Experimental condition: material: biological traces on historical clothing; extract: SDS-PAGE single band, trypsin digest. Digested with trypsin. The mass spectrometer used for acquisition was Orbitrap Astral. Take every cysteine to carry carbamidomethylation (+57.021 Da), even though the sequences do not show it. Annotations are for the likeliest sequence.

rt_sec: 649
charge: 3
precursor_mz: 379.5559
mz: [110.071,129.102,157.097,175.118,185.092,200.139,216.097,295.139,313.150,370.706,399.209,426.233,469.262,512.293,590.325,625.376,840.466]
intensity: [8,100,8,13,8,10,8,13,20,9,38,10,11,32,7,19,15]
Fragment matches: {"175.118": "y1 +R", "399.209": "y3 +SH", "840.466": "y7", "469.262": "y8^2 +P", "200.139": "b2 +AK", "157.097": "int PS-28", "185.092": "int PS", "216.097": "int SQ", "295.139": "int PSQ-18", "313.150": "int PSQ", "426.233": "int PSQI", "110.071": "immonium H"}
Possible sequences:
  AKPSQIISHR, 0.99
Chemical formula: C49H85N17O14
Calculated mass: 1135.6462 Da
Precursor mass error: -0.3 ppm
Matched intensity: 49%
Bonds covered: 4 of 9